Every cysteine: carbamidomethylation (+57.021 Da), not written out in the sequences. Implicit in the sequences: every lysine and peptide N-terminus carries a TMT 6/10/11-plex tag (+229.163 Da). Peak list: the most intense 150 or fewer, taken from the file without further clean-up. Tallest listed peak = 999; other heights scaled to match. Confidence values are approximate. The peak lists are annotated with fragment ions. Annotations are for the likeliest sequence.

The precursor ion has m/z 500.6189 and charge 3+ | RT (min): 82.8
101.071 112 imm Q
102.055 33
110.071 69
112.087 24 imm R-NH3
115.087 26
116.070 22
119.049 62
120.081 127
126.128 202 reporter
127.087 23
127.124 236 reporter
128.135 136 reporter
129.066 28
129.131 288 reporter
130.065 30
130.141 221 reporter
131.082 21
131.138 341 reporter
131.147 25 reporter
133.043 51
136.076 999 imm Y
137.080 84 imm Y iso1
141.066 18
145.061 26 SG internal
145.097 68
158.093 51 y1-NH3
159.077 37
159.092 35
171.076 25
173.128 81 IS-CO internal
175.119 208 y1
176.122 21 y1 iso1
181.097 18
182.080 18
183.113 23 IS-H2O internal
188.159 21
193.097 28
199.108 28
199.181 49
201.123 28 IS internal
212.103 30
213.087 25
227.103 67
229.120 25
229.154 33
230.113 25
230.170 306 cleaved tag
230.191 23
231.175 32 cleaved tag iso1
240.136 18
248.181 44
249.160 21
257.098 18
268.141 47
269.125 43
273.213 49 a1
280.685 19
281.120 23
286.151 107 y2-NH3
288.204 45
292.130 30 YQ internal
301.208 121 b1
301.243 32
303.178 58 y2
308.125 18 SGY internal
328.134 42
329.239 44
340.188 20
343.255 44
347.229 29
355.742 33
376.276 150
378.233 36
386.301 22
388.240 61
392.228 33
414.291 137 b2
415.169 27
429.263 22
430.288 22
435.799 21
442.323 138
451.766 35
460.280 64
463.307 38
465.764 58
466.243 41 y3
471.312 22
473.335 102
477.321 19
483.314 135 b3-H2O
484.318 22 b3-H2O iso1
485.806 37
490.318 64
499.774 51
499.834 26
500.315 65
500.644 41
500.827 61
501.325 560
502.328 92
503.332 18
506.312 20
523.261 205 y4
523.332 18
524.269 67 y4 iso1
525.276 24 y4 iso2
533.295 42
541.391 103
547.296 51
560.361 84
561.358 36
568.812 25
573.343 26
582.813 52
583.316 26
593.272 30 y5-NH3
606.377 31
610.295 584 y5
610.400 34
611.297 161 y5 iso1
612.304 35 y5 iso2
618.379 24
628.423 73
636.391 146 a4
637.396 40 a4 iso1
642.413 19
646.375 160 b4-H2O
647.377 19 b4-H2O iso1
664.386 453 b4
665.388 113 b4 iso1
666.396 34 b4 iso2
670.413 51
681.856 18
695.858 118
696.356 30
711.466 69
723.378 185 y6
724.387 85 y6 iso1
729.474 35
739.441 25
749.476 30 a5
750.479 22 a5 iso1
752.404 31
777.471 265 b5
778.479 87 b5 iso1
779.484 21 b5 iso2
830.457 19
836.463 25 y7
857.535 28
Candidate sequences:
#1 AISYLISGYQR [99%]
Monoisotopic mass: 1498.8347 Da | Share of listed intensity explained: 60% | Bond coverage: 9 of 10 | Organism: Bos taurus | Order taken from the database: S3-Y4

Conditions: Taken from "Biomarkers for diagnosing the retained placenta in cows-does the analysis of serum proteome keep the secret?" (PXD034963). Organism of origin: Bos taurus. Experimental condition: material: serum; time: 12-24 h after calving; mixed groups: retained placenta and physiologic puerperium samples plus pooled internal standard. Enzymatic digestion was performed using trypsin. Spectra were acquired on Q Exactive.